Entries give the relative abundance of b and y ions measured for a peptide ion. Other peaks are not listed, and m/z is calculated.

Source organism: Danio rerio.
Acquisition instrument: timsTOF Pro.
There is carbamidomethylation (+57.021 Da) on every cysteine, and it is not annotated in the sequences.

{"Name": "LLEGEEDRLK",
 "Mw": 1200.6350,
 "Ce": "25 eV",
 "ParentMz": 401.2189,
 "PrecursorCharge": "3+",
 "mz": [227.175,260.197,330.687,356.218,395.209,416.298,423.719,488.241,528.272,531.325,544.783,660.367,671.325,789.410,846.432,975.474],
 "rel": [33.6,61.2,49.1,18.1,100.0,66.4,75.0,87.9,35.4,69.8,43.1,48.3,7.8,37.9,22.4,38.8],
 "annotation": ["b2+","y2+","y5++","b3+","y6++","y3+","y7++","y8++","b9++","y4+","y9++","y5+","b6+","y6+","y7+","y8+"]}

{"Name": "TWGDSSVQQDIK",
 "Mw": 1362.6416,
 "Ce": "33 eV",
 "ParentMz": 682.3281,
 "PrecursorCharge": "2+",
 "mz": [260.197,288.134,345.156,375.224,460.183,503.282,547.215,631.341,634.247,730.409,733.315,817.441,861.374,904.473,989.432,1019.500,1076.522,1217.543],
 "rel": [30.5,29.6,22.4,25.6,26.9,41.7,16.1,26.9,4.9,26.5,15.2,19.3,8.5,11.7,4.9,12.1,100.0,9.0],
 "annotation": ["y2+","b2+","b3+","y3+","b4+","y4+","b5+","y5+","b6+","y6+","b7+","y7+","b8+","y8+","b9+","y9+","y10+","b11+"]}

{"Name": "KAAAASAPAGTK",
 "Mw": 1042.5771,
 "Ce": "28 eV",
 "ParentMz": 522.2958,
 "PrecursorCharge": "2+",
 "mz": [248.160,271.176,305.182,342.214,376.219,413.251,473.272,500.283,544.309,571.320,631.341,668.373,702.378,739.410,773.415,796.431,844.452,897.479,915.489],
 "rel": [11.1,28.1,14.3,33.9,31.7,41.8,100.0,6.3,37.6,24.3,33.9,5.8,34.9,17.5,29.1,22.2,42.3,13.2,37.6],
 "annotation": ["y2+","b3+","y3+","b4+","y4+","b5+","y5+","b6+","y6+","b7+","y7+","b8+","y8+","b9+","y9+","b10+","y10+","b11+","y11+"]}

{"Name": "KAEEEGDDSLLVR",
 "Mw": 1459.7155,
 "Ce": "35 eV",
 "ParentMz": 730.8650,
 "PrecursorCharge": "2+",
 "mz": [175.119,274.187,329.182,387.271,458.225,500.355,587.267,587.388,644.289,702.414,759.316,817.441,874.342,874.463,1003.505,1074.459,1132.548,1261.591,1286.611,1332.628],
 "rel": [32.4,72.9,66.2,100.0,64.8,52.7,50.0,91.9,31.1,41.9,47.3,28.4,13.5,62.2,37.8,58.1,27.0,12.2,14.9,44.6],
 "annotation": ["y1+","y2+","b3+","y3+","b4+","y4+","b5+","y5+","b6+","y6+","b7+","y7+","b8+","y8+","y9+","b10+","y10+","y11+","b12+","y12+"]}

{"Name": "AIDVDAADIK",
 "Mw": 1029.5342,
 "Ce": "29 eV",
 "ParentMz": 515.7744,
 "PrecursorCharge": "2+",
 "mz": [260.197,300.155,375.224,399.224,446.261,514.251,517.298,585.288,632.325,656.325,731.393,846.420,959.504],
 "rel": [46.3,20.4,54.6,24.1,38.9,38.9,52.8,23.1,100.0,11.1,41.7,56.5,23.1],
 "annotation": ["y2+","b3+","y3+","b4+","y4+","b5+","y5+","b6+","y6+","b7+","y7+","y8+","y9+"]}

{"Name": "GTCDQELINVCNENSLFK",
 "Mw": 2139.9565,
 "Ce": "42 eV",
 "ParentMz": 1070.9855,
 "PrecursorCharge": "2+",
 "mz": [294.181,407.265,434.134,494.297,562.193,608.340,691.235,737.383,804.319,851.426,917.403,1011.456,1031.446,1110.525,1130.515,1224.568,1337.652],
 "rel": [29.0,63.0,51.0,20.0,58.0,59.0,64.0,36.0,100.0,43.0,32.0,30.0,19.0,41.0,46.0,51.0,10.0],
 "annotation": ["y2+","y3+","b4+","y4+","b5+","y5+","b6+","y6+","b7+","y7+","b8+","y8+","b9+","y9+","b10+","y10+","y11+"]}

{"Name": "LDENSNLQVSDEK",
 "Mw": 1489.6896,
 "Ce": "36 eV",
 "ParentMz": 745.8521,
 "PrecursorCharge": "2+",
 "mz": [229.118,276.155,358.161,391.182,472.204,478.214,559.236,577.283,673.279,705.341,786.363,818.425,914.421,932.468,1013.490,1019.500,1100.522,1133.543,1262.586,1377.613],
 "rel": [21.7,16.1,36.5,35.2,16.5,100.0,16.1,80.4,23.9,87.0,26.5,15.2,18.3,14.8,3.9,37.0,9.6,14.3,9.6,17.0],
 "annotation": ["b2+","y2+","b3+","y3+","b4+","y4+","b5+","y5+","b6+","y6+","b7+","y7+","b8+","y8+","b9+","y9+","b10+","y10+","y11+","y12+"]}

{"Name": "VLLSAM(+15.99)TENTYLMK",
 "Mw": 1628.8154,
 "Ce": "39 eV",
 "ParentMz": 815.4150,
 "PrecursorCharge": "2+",
 "mz": [213.160,326.244,391.237,413.276,484.313,554.301,631.348,655.348,769.391,861.439,898.434,999.482,1146.517,1217.554,1304.586,1417.670],
 "rel": [77.8,58.3,76.9,40.7,34.3,59.3,26.9,32.4,35.2,8.3,8.3,22.2,100.0,37.0,11.1,9.3],
 "annotation": ["b2+","b3+","y3+","b4+","b5+","y4+","b6+","y5+","y6+","b8+","y7+","y8+","y9+","y10+","y11+","y12+"]}

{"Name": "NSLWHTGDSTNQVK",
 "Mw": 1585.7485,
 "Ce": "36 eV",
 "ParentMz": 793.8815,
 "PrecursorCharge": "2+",
 "mz": [246.181,315.166,374.240,488.283,501.246,589.330,638.305,676.362,739.352,791.389,796.374,848.411,911.401,949.458,998.433,1086.517,1099.480,1341.582],
 "rel": [12.1,78.0,100.0,17.6,54.9,26.4,38.5,57.1,63.7,26.4,28.6,78.0,50.5,72.5,26.4,78.0,14.3,9.9],
 "annotation": ["y2+","b3+","y3+","y4+","b4+","y5+","b5+","y6+","b6+","y7+","b7+","y8+","b8+","y9+","b9+","y10+","b10+","b12+"]}

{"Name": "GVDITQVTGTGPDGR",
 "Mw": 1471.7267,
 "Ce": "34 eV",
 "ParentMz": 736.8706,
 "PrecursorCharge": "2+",
 "mz": [232.140,272.124,347.167,385.208,444.220,486.256,501.242,602.289,614.314,659.311,713.383,760.358,814.430,859.427,871.452,972.500,987.485,1029.521,1088.533,1201.617,1316.644],
 "rel": [45.4,88.8,10.2,35.2,25.0,33.2,100.0,31.6,25.5,46.4,14.8,61.2,12.2,44.4,24.5,30.6,13.3,4.6,27.1,5.1,11.7],
 "annotation": ["y2+","b3+","y3+","b4+","y4+","b5+","y5+","y6+","b6+","y7+","b7+","y8+","b8+","y9+","b9+","b10+","y10+","b11+","y11+","y12+","y13+"]}

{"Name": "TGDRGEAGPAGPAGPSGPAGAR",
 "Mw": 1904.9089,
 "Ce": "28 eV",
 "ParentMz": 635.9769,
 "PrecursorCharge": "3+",
 "mz": [303.178,356.690,374.215,385.201,421.194,430.204,456.712,469.246,471.267,485.223,487.226,497.757,528.289,533.749,569.268,581.802,597.779,610.313,615.321,616.269,687.306,712.374,718.332,744.327,769.395,802.377,840.432,841.380,874.427,912.417,937.485,969.438,994.506,1065.544,1137.528,1194.550,1435.656],
 "rel": [31.8,71.3,30.2,41.9,68.2,35.7,33.3,65.1,26.4,70.6,7.0,45.0,39.5,26.4,100.0,7.0,59.7,55.8,54.2,16.3,34.1,87.6,30.2,56.6,61.2,7.8,35.7,20.2,19.4,17.8,27.1,58.2,41.1,10.1,14.0,16.3,7.0],
 "annotation": ["y3+","y8++","y4+","y9++","b9++","b4+","b10++","y11++","y5+","b11++","b5+","y12++","y6+","b12++","b13++","y14++","b14++","y15++","y7+","b6+","b7+","y8+","b17++","b8+","y9+","b19++","y10+","b9+","y20++","b10+","y11+","b11+","y12+","y13+","b13+","b14+","b17+"]}

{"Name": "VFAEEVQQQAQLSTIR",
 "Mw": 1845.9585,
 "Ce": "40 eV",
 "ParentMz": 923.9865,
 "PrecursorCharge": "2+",
 "mz": [247.144,288.203,318.181,389.251,447.224,476.283,576.266,589.367,675.335,717.425,788.462,803.393,916.521,931.452,1044.580,1059.510,1130.548,1172.638,1258.606,1271.707,1371.690,1400.749,1458.722],
 "rel": [14.1,15.4,16.4,32.4,29.8,100.0,31.4,43.5,15.7,16.7,33.8,7.4,21.1,8.0,12.7,14.7,8.4,42.8,13.4,7.0,3.0,3.3,9.4],
 "annotation": ["b2+","y2+","b3+","y3+","b4+","y4+","b5+","y5+","b6+","y6+","y7+","b7+","y8+","b8+","y9+","b9+","b10+","y10+","b11+","y11+","b12+","y12+","b13+"]}

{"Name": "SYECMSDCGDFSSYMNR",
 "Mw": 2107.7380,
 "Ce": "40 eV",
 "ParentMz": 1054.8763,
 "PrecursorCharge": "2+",
 "mz": [251.103,289.162,380.145,420.202,540.176,583.266,670.298,671.216,757.330,758.248,873.275,904.398,1019.425,1076.447,1205.354,1236.477,1351.504,1352.423,1438.536,1439.455,1569.577],
 "rel": [41.3,37.5,60.0,100.0,62.5,56.2,40.0,30.0,60.0,47.5,11.2,12.5,57.5,31.2,41.3,27.5,12.5,12.5,55.0,33.7,25.0],
 "annotation": ["b2+","y2+","b3+","y3+","b4+","y4+","y5+","b5+","y6+","b6+","b7+","y7+","y8+","y9+","b10+","y10+","y11+","b11+","y12+","b12+","y13+"]}

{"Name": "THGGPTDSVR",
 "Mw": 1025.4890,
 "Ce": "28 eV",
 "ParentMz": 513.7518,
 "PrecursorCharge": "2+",
 "mz": [239.114,296.135,353.157,361.219,450.210,476.246,551.257,577.294,666.284,674.347,731.368,753.316,788.390,852.385,925.449],
 "rel": [11.8,17.6,14.1,29.2,5.0,8.0,2.1,10.9,4.6,4.4,25.2,2.3,100.0,4.6,3.8],
 "annotation": ["b2+","b3+","b4+","y3+","b5+","y4+","b6+","y5+","b7+","y6+","y7+","b8+","y8+","b9+","y9+"]}